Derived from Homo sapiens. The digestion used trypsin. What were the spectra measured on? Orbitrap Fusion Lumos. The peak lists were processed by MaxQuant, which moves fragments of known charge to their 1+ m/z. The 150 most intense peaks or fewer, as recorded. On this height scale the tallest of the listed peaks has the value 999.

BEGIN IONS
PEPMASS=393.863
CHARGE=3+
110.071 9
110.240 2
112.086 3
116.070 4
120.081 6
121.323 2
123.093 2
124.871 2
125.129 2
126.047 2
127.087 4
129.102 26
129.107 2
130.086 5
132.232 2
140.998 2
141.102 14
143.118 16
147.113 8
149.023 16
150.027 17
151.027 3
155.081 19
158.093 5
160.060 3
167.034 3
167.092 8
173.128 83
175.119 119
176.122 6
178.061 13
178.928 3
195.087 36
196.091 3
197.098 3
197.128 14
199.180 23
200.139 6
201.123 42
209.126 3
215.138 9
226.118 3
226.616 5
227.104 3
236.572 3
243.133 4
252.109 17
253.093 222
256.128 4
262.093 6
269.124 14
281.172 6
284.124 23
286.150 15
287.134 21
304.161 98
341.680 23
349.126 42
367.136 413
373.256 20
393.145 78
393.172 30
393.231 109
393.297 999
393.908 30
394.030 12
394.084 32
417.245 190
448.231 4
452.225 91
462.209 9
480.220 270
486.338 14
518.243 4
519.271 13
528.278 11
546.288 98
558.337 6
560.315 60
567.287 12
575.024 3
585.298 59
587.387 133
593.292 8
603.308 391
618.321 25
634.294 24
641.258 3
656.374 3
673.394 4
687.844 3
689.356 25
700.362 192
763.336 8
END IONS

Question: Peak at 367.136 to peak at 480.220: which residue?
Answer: For a gap of 113.084, the match is leucine or isoleucine (L/I), with residue mass 113.084.

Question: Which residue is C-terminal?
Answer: Arginine, written R.

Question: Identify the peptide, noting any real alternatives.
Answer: DHNIPGELER, probability 99%

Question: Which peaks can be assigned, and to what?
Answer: 175.12: y1 +R, 304.16: y2 +E, 417.25: y3 +L, 209.13: y3^2+, 546.29: y4 +E, 603.31: y5 +G, 700.36: y6 +P, 253.09: b2 +DH, 367.14: b3 +N, 480.22: b4 +I, 634.29: b6 +PG, 763.34: b7 +E, 158.09: y1-17, 286.15: y2-18, 287.13: y2-17, 528.28: y4-18, 585.30: y5-18, 341.68: y6-18^2+, 349.13: b3-18, 462.21: b4-18, 452.23: a4, 127.09: int(PG-28), 155.08: int(PG), 215.14: int(EL-28), 243.13: int(EL), 252.11: int(HN), 284.12: int(PGE), 110.07: imm. H, 112.09: imm. R-17, 176.12: y1 iso1

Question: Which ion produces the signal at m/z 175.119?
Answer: The ion at m/z 175.119 is y1, corresponding to the last residue (R), charge 1+.

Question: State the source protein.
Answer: Myosin-10 (MYH10, P35580), residues 207 to 216.

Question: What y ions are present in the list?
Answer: y1, y2, y3, y4, y5 and y6.

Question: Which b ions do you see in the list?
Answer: b2, b3, b4, b6 and b7.